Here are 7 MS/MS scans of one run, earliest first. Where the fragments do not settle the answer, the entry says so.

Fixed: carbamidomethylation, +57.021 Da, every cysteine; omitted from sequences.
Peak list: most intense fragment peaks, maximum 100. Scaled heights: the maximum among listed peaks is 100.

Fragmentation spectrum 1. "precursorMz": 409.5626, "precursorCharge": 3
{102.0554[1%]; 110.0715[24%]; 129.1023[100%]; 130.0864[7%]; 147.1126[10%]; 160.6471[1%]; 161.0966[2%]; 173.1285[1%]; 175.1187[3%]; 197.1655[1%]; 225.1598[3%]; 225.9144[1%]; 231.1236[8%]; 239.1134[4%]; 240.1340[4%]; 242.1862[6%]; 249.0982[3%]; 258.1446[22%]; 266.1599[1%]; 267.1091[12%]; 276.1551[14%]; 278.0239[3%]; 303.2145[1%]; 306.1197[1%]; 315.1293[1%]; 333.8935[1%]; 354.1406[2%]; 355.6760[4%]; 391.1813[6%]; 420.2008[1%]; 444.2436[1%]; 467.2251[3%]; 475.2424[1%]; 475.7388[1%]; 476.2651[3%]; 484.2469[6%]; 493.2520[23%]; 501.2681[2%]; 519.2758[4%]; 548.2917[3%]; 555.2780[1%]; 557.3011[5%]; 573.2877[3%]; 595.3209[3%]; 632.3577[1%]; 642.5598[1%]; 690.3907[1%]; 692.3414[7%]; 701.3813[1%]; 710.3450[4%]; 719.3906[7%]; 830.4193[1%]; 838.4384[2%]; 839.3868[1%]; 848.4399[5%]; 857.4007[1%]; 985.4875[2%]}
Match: LKHESLKDEK [99%]
Molecular formula: C53H91N15O18; Calculated mass: 1225.6667 Da; Cleavages seen: 9 of 9; From protein: Meiosis-specific nuclear structural protein 1 (MNS1, Q8NEH6); Location: 100-109; Protein's organism: Homo sapiens; Precursor neutral mass: 1225.666 Da
Peak identities: y_1 (147.1126) | y_2 (276.1551) | y_3 (391.1813) | y_4 (519.2758) | y_5 (632.3577) | y_6 (719.3906) | y_7 (848.4399) | y_8 (985.4875) | y_8^2 (493.2520) | y_9^2 (557.3011) | b_2 (242.1862) | b_5 (595.3209) | b_8^2 (476.2651) | y_1-H2O (129.1023) | y_1-NH3 (130.0864) | y_2-H2O (258.1446) | y_4-H2O (501.2681) | y_6-H2O (701.3813) | y_7-H2O (830.4193) | y_8-H2O^2 (484.2469) | y_9-H2O^2 (548.2917) | b_2-NH3 (225.1598) | b_6-H2O (690.3907) | HE-CO internal (239.1134) | HE-H2O internal (249.0982) | KH internal (266.1599) | HE internal (267.1091) | HES internal (354.1406) | SLKD internal (444.2436) | HESL internal (467.2251) | imm(E) (102.0554) | imm(H) (110.0715)

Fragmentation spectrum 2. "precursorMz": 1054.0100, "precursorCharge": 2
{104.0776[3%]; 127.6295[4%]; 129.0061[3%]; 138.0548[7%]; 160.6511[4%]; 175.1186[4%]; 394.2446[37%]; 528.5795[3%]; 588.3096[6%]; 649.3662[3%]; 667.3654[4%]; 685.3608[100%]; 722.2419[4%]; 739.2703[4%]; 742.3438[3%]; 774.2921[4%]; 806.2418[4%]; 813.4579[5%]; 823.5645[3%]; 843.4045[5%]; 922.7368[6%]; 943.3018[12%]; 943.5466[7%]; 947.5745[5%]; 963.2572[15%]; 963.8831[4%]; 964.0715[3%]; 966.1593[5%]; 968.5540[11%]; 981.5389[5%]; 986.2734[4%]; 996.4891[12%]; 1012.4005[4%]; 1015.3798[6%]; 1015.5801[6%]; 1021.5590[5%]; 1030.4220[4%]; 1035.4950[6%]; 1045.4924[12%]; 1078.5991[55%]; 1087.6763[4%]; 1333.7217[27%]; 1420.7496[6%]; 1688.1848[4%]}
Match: N(+0.98)TNNNQSPSAPPAKPPSTQR [55%]; else NTN(+0.98)NNQSPSAPPAKPPSTQR [10%]; else NTNNNQ(+0.98)SPSAPPAKPPSTQR [10%]; else NTNN(+0.98)NQSPSAPPAKPPSTQR [10%]; else none of these [15%]
Precursor neutral mass: 2106.005 Da
Peak identities (first sequence): y_1 (175.1186) | y_5 (588.3096) | y_6 (685.3608) | y_7 (813.4579) | y_9 (981.5389) | y_10 (1078.5991) | y_13 (1333.7217) | y_13^2 (667.3654) | y_14 (1420.7496) | y_19^2 (996.4891) | b_7 (774.2921) | b_10-NH3 (1012.4005) | b_17-H2O^2 (843.4045) | parent-NH3^2 (1045.4924) | PPAK internal (394.2446)

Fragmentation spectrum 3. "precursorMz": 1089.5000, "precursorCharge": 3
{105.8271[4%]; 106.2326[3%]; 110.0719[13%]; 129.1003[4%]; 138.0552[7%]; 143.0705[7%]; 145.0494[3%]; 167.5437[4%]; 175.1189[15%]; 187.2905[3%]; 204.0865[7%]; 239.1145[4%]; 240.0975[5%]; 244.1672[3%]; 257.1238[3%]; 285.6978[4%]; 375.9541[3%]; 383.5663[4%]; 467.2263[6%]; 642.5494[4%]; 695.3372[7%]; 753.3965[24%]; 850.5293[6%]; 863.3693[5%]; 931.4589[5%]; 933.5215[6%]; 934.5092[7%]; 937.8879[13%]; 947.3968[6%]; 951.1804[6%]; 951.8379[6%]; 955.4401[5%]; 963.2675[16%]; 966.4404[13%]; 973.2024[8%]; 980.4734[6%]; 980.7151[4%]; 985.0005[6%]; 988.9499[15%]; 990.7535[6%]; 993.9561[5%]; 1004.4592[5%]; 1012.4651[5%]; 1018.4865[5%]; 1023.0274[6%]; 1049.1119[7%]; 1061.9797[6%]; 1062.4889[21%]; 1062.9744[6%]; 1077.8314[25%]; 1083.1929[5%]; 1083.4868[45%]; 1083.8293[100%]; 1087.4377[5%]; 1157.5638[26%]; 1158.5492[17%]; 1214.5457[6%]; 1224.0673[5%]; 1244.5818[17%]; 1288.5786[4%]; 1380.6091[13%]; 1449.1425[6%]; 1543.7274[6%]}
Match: QQLHGQEQGHHGQEEQ(+0.98)GLSPEHVEVYER [70%]; else QQLHGQEQGHHGQ(+0.98)EEQGLSPEHVEVYER [15%]; else none of these [15%]
From protein: Protamine-2 (PRM2, P04554); Location: 19-46; Protein's organism: Homo sapiens; Precursor neutral mass: 3265.478 Da
Peak identities (first sequence): y_1 (175.1189) | y_3 (467.2263) | y_5 (695.3372) | y_7 (931.4589) | y_9 (1157.5638) | y_10 (1244.5818) | y_13 (1543.7274) | y_17^2 (993.9561) | y_18^2 (1062.4889) | y_24^2 (1380.6091) | y_25^2 (1449.1425) | b_2 (257.1238) | y_21-H2O^2 (1214.5457) | b_2-H2O (239.1145) | b_2-NH3 (240.0975) | parent-H2O^3 (1083.4868) | parent-NH3^3 (1083.8293) | imm(H) (110.0719)

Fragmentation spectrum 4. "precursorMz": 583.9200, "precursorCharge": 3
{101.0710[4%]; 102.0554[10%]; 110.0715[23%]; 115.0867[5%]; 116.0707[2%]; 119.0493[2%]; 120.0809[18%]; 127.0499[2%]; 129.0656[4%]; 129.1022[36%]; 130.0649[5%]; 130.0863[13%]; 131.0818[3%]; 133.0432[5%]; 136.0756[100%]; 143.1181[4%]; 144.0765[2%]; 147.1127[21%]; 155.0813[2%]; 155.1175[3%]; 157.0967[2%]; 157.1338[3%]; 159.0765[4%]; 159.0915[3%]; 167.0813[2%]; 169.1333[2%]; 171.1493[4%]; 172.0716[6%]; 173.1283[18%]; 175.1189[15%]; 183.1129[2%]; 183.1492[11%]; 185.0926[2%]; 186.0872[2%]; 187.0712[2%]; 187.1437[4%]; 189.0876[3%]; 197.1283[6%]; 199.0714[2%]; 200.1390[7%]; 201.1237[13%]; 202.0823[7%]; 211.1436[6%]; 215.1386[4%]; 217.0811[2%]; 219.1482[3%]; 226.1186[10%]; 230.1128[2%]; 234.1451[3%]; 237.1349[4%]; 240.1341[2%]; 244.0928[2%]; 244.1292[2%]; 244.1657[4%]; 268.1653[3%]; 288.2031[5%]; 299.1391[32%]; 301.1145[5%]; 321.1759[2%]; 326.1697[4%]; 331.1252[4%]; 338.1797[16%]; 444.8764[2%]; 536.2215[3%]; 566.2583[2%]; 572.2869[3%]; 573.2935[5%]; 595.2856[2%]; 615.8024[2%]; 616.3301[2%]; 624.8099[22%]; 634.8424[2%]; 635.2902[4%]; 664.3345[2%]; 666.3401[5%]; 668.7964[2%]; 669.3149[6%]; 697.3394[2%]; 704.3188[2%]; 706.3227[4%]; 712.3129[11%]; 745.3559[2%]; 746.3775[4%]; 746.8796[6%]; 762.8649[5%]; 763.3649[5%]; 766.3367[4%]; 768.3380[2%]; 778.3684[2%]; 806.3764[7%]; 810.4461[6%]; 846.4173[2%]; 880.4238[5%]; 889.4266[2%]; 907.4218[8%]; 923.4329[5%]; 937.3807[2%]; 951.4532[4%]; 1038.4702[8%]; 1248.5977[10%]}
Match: YYSNEWTHSNFSSK [99%]
Molecular formula: C79H104N20O26; Calculated mass: 1748.7431 Da; Cleavages seen: 8 of 13; From protein: Cilia- and flagella-associated protein 61 (CFAP61, Q8NHU2); Location: 987-1000; Protein's organism: Homo sapiens; Precursor neutral mass: 1748.738 Da
Peak identities: y_1 (147.1127) | y_2 (234.1451) | y_3 (321.1759) | y_6 (669.3149) | y_7 (806.3764) | y_8 (907.4218) | y_11^2 (668.7964) | y_12^2 (712.3129) | y_1-H2O (129.1022) | y_1-NH3 (130.0863) | a_2 (299.1391) | SNE internal (331.1252) | imm(E) (102.0554) | imm(H) (110.0715) | imm(F) (120.0809) | imm(Y) (136.0756) | imm(W) (159.0915)

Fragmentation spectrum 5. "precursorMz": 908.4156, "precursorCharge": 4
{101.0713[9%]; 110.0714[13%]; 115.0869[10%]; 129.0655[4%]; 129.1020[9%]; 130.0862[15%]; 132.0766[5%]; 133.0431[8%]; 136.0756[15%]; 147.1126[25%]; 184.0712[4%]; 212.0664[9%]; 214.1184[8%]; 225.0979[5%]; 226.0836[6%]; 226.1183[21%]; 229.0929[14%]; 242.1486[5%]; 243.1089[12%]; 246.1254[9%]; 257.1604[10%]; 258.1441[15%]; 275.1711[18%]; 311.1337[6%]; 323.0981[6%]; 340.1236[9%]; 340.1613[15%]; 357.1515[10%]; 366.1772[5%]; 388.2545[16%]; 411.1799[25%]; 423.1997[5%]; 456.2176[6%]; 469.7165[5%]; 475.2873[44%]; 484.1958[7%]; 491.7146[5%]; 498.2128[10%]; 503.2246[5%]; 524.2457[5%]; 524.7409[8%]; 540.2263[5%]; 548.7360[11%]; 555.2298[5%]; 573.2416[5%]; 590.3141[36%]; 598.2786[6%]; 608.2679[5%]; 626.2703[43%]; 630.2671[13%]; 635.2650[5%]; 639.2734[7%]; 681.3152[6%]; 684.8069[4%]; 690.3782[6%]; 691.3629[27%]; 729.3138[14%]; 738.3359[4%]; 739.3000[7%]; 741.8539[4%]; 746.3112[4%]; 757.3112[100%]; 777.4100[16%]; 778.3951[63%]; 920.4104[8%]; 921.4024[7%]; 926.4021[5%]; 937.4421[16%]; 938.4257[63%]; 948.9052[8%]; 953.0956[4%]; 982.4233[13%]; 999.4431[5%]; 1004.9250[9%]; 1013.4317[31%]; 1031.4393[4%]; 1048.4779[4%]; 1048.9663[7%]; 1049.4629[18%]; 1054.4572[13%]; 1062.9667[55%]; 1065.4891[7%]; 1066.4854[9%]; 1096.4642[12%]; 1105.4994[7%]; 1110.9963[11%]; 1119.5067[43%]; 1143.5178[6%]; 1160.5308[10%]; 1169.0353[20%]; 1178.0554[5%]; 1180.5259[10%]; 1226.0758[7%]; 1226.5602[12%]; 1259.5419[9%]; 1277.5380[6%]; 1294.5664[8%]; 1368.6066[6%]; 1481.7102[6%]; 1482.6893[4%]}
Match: CIHSGAMPQNYQDSLGHEVIVNNQCSTN(+0.98)SLQK [99%]
Molecular formula: C149H236N46O54S3; Calculated mass: 3629.6297 Da; Cleavages seen: 23 of 31; From protein: A-kinase anchor protein 4 (AKAP4, Q5JQC9); Location: 741-772; Protein's organism: Homo sapiens; Precursor neutral mass: 3629.633 Da
Peak identities: y_1 (147.1126) | y_2 (275.1711) | y_3 (388.2545) | y_4 (475.2873) | y_5 (590.3141) | y_6 (691.3629) | y_7 (778.3951) | y_8 (938.4257) | y_8^2 (469.7165) | y_9 (1066.4854) | y_10 (1180.5259) | y_11 (1294.5664) | b_3 (411.1799) | b_4 (498.2128) | b_5 (555.2298) | b_6 (626.2703) | b_7 (757.3112) | b_9 (982.4233) | b_9^2 (491.7146) | b_10 (1096.4642) | b_10^2 (548.7360) | b_11^2 (630.2671) | b_17^2 (948.9052) | b_18^2 (1013.4317) | b_19^2 (1062.9667) | b_20^2 (1119.5067) | b_21^2 (1169.0353) | y_1-H2O (129.1020) | y_1-NH3 (130.0862) | y_2-H2O (257.1604) | y_2-NH3 (258.1441) | y_8-H2O (920.4104) | y_8-NH3 (921.4024) | y_9-H2O (1048.4779) | y_9-NH3 (1049.4629) | y_9-H2O^2 (524.7409) | y_11-NH3 (1277.5380) | y_11-NH3^2 (639.2734) | y_21-NH3^2 (1178.0554) | b_7-H2O (739.3000) | b_10-NH3^2 (540.2263) | b_18-NH3^2 (1004.9250) | b_19-NH3^2 (1054.4572) | b_20-NH3^2 (1110.9963) | b_21-NH3^2 (1160.5308) | a_1 (133.0431) | a_2 (246.1254) | a_6 (598.2786) | a_7 (729.3138) | GA internal (129.0655) | VN internal (214.1184) | HS internal (225.0979) | PQ internal (226.1183) | NN internal (229.0929) | LQ internal (242.1486) | QN internal (243.1089) | PQN internal (340.1613) | NNQ internal (357.1515) | HEV internal (366.1772) | GHEV internal (423.1997) | VNNQ internal (456.2176) | PQNY internal (503.2246) | PQNYQD internal (746.3112) | imm(Q) (101.0713) | imm(H) (110.0714) | imm(Y) (136.0756)

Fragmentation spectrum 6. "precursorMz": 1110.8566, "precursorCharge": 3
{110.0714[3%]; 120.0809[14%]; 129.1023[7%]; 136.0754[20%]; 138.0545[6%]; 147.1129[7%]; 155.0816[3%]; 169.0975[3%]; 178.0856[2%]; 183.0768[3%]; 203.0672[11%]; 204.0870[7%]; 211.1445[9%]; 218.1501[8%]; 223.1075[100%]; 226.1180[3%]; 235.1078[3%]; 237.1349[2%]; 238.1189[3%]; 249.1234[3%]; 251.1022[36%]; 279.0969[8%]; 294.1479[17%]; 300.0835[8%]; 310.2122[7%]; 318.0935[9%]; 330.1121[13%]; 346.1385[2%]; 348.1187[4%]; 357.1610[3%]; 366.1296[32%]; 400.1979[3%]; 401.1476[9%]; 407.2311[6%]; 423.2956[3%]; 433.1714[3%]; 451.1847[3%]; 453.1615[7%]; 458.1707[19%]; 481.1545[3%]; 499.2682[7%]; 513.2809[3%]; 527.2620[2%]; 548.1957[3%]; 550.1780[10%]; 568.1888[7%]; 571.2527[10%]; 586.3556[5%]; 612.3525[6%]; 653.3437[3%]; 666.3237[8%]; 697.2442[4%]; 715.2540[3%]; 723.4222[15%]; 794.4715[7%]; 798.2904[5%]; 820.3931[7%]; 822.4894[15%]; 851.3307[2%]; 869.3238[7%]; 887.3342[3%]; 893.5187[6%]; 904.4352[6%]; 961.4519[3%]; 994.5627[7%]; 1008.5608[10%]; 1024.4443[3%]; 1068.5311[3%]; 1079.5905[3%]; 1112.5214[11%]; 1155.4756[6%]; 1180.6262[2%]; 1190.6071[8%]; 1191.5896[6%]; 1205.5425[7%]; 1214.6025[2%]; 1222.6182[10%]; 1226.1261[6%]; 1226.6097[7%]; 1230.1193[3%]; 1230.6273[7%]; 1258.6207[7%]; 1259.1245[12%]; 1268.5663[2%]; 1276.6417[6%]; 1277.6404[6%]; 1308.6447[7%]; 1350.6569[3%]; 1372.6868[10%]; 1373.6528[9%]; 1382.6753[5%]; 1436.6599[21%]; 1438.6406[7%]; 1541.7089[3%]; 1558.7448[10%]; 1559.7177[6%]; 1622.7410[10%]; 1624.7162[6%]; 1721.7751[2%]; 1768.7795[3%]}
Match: SYDSDFTAPLVLYHVWPALMENDCVIM(+15.99)K [99%]
Molecular formula: C151H224N34O45S3; Calculated mass: 3329.5447 Da; Cleavages seen: 15 of 27; From protein: Mitochondria-eating protein (SPATA18, Q8TC71); Location: 456-483; Protein's organism: Homo sapiens; Precursor neutral mass: 3329.548 Da
Peak identities: y_1 (147.1129) | y_2 (294.1479) | y_3 (407.2311) | y_5 (666.3237) | y_8 (1024.4443) | y_9 (1155.4756) | y_10 (1268.5663) | y_12 (1436.6599) | y_13 (1622.7410) | y_20^2 (1222.6182) | y_22^2 (1308.6447) | b_2 (251.1022) | b_3 (366.1296) | b_4 (453.1615) | b_5 (568.1888) | b_6 (715.2540) | b_8 (887.3342) | y_1-H2O (129.1023) | y_13-CH4SO (1558.7448) | y_20-CH4SO^2 (1190.6071) | b_3-H2O (348.1187) | b_5-H2O (550.1780) | b_6-H2O (697.2442) | b_7-H2O (798.2904) | b_8-H2O (869.3238) | a_2 (223.1075) | AP internal (169.0975) | DS internal (203.0672) | PL internal (211.1445) | HV internal (237.1349) | FT internal (249.1234) | YD internal (279.0969) | DSD-H2O internal (300.0835) | PLV internal (310.2122) | DSD internal (318.0935) | YHV internal (400.1979) | PLVL internal (423.2956) | SDFT internal (451.1847) | YDSD internal (481.1545) | VLYH internal (513.2809) | PLVLY internal (586.3556) | PLVLYH internal (723.4222) | imm(H) (110.0714) | imm(F) (120.0809) | imm(Y) (136.0754)

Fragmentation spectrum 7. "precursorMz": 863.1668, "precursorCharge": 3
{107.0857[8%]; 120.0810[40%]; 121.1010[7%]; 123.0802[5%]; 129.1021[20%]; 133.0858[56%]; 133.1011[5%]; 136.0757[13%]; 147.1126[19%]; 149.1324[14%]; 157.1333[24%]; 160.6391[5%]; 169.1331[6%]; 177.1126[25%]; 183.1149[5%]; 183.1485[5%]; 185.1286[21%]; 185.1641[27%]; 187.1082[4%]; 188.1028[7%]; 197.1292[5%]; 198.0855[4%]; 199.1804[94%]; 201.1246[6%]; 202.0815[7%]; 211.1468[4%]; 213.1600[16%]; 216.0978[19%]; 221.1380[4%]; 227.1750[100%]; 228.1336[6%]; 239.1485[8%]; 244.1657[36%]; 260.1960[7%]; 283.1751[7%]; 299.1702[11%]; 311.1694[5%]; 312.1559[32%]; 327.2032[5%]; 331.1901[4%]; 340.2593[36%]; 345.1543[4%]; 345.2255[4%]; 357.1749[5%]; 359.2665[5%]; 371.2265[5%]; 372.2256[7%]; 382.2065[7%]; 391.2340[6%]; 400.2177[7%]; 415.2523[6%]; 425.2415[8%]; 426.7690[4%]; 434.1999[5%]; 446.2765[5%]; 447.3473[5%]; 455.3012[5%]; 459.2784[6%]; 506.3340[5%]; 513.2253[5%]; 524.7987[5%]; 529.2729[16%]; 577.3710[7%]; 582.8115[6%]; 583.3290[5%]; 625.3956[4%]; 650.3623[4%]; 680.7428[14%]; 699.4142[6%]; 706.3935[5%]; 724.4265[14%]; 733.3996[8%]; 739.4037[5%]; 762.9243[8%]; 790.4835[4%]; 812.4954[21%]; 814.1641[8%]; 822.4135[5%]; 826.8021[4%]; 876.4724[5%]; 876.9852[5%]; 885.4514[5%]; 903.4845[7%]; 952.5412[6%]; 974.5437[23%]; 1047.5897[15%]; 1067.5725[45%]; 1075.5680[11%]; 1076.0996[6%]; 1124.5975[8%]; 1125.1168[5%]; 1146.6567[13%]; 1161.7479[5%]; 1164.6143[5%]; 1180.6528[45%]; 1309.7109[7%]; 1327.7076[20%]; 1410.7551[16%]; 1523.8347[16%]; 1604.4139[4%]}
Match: LIIVSNPVDILTYVAWKLSAFPK [99%]
Molecular formula: C126H199N27O31; Calculated mass: 2586.4825 Da; Cleavages seen: 12 of 22; From protein: L-lactate dehydrogenase A-like 6B (LDHAL6B, Q9BYZ2); Location: 182-204; Protein's organism: Homo sapiens; Precursor neutral mass: 2586.479 Da
Peak identities: y_1 (147.1126) | y_2 (244.1657) | y_3 (391.2340) | y_7 (790.4835) | y_9 (1047.5897) | y_10 (1146.6567) | y_11 (1309.7109) | y_12 (1410.7551) | y_13 (1523.8347) | y_17^2 (974.5437) | b_2 (227.1750) | b_3 (340.2593) | y_1-H2O (129.1021) | a_2 (199.1804) | NPV internal (311.1694) | PVD internal (312.1559) | imm(F) (120.0810) | imm(Y) (136.0757)

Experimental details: The specimen is from Homo sapiens. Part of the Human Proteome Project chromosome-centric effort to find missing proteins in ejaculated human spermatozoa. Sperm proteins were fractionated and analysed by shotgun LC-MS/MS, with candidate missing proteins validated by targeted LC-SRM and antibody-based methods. Conditions of this sample: material: ejaculated spermatozoa. Proteolysis was carried out with trypsin. Fragmentation was done with HCD.